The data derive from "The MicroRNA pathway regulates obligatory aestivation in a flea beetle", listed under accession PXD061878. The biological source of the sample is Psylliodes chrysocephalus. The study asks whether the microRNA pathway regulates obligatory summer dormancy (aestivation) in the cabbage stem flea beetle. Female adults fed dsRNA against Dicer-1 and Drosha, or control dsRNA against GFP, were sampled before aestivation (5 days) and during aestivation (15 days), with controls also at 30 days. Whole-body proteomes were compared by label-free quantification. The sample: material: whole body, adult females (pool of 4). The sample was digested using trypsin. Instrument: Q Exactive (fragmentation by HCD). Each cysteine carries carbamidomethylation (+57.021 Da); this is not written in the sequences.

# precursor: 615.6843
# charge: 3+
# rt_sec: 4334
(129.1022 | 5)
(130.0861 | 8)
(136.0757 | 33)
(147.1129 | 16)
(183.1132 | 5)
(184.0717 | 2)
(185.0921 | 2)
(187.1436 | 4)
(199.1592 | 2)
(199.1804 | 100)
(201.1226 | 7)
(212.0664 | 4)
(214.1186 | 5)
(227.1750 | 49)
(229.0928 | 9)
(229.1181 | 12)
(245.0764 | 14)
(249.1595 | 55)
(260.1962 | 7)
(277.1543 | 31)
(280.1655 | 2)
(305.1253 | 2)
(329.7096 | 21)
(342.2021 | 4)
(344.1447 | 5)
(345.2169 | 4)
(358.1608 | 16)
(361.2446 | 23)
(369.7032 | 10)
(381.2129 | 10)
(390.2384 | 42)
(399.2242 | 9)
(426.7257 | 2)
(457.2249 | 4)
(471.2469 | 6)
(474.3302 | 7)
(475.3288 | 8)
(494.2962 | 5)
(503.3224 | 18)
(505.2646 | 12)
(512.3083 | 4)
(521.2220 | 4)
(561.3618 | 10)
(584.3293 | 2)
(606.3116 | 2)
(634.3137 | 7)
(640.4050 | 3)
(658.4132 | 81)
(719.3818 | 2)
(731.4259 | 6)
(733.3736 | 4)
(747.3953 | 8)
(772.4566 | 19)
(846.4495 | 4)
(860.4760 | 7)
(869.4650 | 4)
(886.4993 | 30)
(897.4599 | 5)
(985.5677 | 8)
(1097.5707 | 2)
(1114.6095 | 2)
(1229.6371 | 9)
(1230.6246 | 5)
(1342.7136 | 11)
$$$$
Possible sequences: {"LIYILDEVNNPSITIK": "very strong, 99%"}
PTMs: none | Elemental formula: C85H141N19O26 | Precursor mass error: +0.8 ppm | Share of listed intensity explained: 88% | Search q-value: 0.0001 | Protein: Cytochrome c oxidase subunit 2 (cox2, A0A3G1GS59) | Location: 76-91 | Measured neutral mass: 1844.031 Da | Order not shown by the fragments: none
Fragment assignments:
y1-H2O: 129.10
y1-NH3: 130.09
imm Y: 136.08
y1: 147.11
SI-H2O internal: 183.11
PS internal: 185.09
a2: 199.18
SI internal: 201.12
VN internal: 214.12
b2: 227.18
NN internal: 229.09
LD internal: 229.12
DE internal: 245.08
IY-CO internal: 249.16
y2: 260.20
IY internal: 277.15
y6++: 329.71
ILD internal: 342.20
DEV internal: 344.14
LDE internal: 358.16
y3: 361.24
b3: 390.24
PSIT internal: 399.22
ILDE internal: 471.25
y4: 474.33
a4: 475.33
b4: 503.32
YILD internal: 505.26
PSITI internal: 512.31
y5: 561.36
y11-H2O++: 606.31
y6-H2O: 640.41
y6: 658.41
y7: 772.46
b7: 860.48
y8-NH3: 869.47
y8: 886.50
y9: 985.57
y10: 1114.61
y11: 1229.64
y12: 1342.71